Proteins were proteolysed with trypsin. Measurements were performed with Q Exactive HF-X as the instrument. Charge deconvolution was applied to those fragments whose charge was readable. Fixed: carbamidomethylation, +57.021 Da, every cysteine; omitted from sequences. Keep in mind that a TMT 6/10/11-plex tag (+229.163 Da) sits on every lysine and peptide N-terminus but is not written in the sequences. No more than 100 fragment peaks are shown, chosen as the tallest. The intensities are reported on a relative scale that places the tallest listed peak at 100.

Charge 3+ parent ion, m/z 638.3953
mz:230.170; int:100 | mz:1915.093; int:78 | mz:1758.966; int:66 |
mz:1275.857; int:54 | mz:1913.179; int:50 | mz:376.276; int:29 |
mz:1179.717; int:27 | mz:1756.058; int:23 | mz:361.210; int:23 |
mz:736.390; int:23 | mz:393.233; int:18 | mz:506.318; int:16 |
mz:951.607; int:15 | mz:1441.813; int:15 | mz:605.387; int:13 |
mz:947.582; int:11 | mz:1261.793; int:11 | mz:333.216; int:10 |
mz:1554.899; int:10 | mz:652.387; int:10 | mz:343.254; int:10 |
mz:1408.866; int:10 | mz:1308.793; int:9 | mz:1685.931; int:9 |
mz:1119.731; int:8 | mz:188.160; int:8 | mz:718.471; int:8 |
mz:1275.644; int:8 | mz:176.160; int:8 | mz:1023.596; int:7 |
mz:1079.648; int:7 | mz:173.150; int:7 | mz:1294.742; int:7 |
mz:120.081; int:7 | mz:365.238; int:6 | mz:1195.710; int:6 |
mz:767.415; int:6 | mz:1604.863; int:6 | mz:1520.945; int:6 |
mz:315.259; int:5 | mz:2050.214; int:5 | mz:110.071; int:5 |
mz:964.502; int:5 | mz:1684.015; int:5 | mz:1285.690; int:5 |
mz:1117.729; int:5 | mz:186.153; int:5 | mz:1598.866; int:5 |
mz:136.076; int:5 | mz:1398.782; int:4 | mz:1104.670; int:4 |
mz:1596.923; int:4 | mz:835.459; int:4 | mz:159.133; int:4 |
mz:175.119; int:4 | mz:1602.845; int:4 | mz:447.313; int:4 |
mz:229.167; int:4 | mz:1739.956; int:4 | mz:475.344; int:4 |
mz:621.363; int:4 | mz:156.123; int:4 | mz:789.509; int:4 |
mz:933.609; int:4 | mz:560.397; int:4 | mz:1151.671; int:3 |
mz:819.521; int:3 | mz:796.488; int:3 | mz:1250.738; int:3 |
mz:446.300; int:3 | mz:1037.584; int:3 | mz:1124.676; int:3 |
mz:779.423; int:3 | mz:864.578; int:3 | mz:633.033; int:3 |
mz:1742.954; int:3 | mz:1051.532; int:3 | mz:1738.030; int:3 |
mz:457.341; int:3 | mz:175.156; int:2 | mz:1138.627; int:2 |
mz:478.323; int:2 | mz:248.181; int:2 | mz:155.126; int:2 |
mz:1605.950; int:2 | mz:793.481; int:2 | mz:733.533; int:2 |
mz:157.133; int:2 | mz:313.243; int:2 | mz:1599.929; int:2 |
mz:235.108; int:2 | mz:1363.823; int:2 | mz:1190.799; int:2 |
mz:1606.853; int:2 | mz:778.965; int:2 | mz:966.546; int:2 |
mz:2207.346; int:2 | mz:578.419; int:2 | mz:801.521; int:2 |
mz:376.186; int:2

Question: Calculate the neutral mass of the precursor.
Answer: Subtract 1.00728 from the m/z and multiply the result by 3: 1912.164 Da.

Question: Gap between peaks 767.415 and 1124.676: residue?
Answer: Spacing 357.261 -> lysine (K) with a TMT 6/10/11-plex tag, residue mass 357.258.

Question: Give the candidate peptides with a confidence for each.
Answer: {"YIVLAKDFEK": 0.99}

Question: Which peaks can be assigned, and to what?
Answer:
m/z 120.08: immonium F
m/z 136.08: immonium Y
m/z 230.17: cleaved tag
m/z 365.24: a(1)
m/z 376.28: y(1)
m/z 393.23: b(1)
m/z 478.32: a(2)
m/z 506.32: b(2)
m/z 605.39: b(3)
m/z 652.39: y(3)
m/z 718.47: b(4)
m/z 767.42: y(4)
m/z 789.51: b(5)
m/z 1124.68: y(5)
m/z 1195.71: y(6)
m/z 1261.79: b(7)
m/z 1308.79: y(7)
m/z 1408.87: b(8)
m/z 1520.95: y(9)
m/z 1913.18: precursor